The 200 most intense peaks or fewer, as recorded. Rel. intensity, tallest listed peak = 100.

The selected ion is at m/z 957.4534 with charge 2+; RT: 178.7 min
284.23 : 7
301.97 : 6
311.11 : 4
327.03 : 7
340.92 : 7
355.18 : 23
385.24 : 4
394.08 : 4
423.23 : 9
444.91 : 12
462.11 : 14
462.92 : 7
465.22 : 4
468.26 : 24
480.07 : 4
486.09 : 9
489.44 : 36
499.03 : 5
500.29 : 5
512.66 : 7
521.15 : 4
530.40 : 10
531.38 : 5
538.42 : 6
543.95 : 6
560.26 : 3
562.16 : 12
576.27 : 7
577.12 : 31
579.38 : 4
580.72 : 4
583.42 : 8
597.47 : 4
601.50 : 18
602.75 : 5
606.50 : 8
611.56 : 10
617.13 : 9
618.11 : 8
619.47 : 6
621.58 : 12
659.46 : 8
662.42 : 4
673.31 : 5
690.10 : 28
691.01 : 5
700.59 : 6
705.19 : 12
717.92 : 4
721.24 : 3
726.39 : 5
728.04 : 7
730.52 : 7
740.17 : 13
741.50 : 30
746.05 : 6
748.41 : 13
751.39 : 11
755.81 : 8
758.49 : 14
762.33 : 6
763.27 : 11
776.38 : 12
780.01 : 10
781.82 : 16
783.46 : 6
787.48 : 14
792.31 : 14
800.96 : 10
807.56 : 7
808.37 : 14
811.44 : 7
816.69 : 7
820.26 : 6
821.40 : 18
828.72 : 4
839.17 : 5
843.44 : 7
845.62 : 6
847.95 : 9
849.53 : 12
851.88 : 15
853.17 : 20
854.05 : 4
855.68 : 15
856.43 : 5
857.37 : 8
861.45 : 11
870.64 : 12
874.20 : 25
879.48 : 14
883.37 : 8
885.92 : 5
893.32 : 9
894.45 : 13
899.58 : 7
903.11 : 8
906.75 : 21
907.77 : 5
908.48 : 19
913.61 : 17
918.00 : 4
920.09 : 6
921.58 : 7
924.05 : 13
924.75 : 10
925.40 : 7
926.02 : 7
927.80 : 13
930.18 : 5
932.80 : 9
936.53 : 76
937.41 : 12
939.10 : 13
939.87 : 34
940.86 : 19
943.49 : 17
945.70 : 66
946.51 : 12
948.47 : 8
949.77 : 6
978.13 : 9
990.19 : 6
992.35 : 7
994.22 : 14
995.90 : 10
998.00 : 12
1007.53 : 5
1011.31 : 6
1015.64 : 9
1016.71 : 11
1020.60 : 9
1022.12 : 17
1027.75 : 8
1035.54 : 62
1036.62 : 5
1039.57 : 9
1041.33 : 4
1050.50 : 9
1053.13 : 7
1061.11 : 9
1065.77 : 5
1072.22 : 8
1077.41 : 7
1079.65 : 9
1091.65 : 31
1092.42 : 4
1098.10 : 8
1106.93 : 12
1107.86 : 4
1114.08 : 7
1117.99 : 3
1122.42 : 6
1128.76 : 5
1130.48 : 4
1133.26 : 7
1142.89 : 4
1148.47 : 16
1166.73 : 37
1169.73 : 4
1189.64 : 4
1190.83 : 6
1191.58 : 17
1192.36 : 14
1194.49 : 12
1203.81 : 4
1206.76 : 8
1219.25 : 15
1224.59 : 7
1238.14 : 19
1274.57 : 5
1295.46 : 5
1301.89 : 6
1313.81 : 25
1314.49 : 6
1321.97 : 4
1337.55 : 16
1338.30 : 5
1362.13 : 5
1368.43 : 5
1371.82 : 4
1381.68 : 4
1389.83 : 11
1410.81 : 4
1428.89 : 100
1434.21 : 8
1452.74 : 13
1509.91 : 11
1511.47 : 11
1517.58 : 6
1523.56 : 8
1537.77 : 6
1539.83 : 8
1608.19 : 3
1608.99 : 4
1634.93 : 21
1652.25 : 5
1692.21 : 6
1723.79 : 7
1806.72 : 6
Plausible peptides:
* IADSVDFMVDMIDSLSR, 99%
PTMs: none
Calculated mass: 1912.8911 Da
Error: +0.6 ppm
Source protein: Maspardin (PAPYR_4260, A0ABQ8UPT6)
Precursor neutral mass: 1912.892 Da
Residues whose order the peaks leave open: I1-V5, L15-R17
Ion assignments:
468.26	b5-H2O
577.12	y5
583.42	b6-H2O
601.50	b6
730.52	b7-H2O
748.41	b7
821.40	y7
861.45	b8-H2O
879.48	b8
936.53	y8
937.41	y8 iso1
1035.54	y9
1036.62	y9 iso1
1166.73	y10
1224.59	b11
1313.81	y11
1337.55	b12
1410.81	y12-H2O
1428.89	y12
1452.74	b13
1539.83	b14
1634.93	b15-H2O

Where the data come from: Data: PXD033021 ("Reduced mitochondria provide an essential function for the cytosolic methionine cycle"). Species: Paratrimastix pyriformis. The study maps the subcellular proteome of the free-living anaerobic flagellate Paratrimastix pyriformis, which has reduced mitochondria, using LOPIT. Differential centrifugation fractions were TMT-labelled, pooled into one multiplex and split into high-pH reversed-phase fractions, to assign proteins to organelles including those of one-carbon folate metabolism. Experimental condition: material: cells; tmt channels: differential centrifugation subcellular fractions (LOPIT). The proteins had been digested by trypsin. Tandem mass spectra were obtained on Orbitrap Fusion by means of CID fragmentation. MS2 resolution: low (0.5 m/z tolerance).